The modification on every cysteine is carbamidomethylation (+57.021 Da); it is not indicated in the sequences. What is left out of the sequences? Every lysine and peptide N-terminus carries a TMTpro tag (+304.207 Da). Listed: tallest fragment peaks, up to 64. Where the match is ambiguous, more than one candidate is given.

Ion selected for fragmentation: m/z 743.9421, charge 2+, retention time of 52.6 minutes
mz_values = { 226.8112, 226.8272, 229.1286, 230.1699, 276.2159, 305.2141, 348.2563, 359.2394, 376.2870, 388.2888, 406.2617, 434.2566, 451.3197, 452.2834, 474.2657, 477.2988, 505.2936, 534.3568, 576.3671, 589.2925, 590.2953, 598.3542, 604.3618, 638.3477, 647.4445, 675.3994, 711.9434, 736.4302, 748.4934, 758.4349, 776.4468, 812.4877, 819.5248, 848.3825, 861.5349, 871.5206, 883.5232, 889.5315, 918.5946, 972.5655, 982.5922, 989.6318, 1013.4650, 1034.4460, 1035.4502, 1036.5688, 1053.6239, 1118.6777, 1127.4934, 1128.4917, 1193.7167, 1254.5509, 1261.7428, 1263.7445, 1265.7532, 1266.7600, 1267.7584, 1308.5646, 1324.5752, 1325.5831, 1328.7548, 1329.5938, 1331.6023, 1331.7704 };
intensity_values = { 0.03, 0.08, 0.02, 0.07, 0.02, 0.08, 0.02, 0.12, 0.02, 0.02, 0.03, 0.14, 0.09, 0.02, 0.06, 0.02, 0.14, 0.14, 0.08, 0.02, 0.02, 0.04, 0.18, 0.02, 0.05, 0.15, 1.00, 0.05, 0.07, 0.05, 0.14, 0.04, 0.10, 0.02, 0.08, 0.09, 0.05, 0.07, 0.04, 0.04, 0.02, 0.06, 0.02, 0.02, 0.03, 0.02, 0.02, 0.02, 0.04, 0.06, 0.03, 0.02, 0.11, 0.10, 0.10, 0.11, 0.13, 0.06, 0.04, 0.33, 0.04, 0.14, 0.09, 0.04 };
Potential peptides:
* EAVATIM(+15.99)K 99%
PTMs: oxidation on M7
Molecular formula: C53[13C]14H117N11[15N]4O19S
Monoisotopic mass: 1485.8722 Da
Cleavages seen: 7 of 7
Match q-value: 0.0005
Source protein: Large ribosomal subunit protein bL17 (rplQ, Q6MJ37)
Protein positions: 75-82
Species: Bdellovibrio bacteriovorus
Observed mass: 1485.870 Da
Labelled peaks:
| m/z | ion |
|---|---|
| 305.2141 | whole tag |
| 406.2617 | a(1) |
| 434.2566 | b(1) |
| 451.3197 | y(1) |
| 477.2988 | a(2) |
| 505.2936 | b(2) |
| 534.3568 | y(2)-CH4SO |
| 576.3671 | a(3) |
| 598.3542 | y(2) |
| 604.3618 | b(3) |
| 647.4445 | y(3)-CH4SO |
| 675.3994 | b(4) |
| 711.9434 | precursor-CH4SO^2 |
| 748.4934 | y(4)-CH4SO |
| 758.4349 | b(5)-H2O |
| 776.4468 | b(5) |
| 812.4877 | y(4) |
| 819.5248 | y(5)-CH4SO |
| 861.5349 | a(6) |
| 871.5206 | b(6)-H2O |
| 883.5232 | y(5) |
| 889.5315 | b(6) |
| 918.5946 | y(6)-CH4SO |
| 972.5655 | b(7)-CH4SO |
| 982.5922 | y(6) |
| 989.6318 | y(7)-CH4SO |
| 1036.5688 | b(7) |
| 1053.6239 | y(7) |
Likely also present: FGEEEDDIAR, charge 2, m/z 742.86; its peaks: y(3) 359.2394, y(4) 474.2657, y(5) 589.2925, b(3) 638.3477

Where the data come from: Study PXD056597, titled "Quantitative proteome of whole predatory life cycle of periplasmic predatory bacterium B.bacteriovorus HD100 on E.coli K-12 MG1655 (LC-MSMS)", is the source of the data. Derived from Bdellovibrio bacteriovorus HD100. The sample: strain: HD100 and K-12 MG1655; material: cell pellet; genotype: wild type; medium: Ca/HEPES buffer. Digested with trypsin. The measurements were made on Orbitrap Fusion Lumos.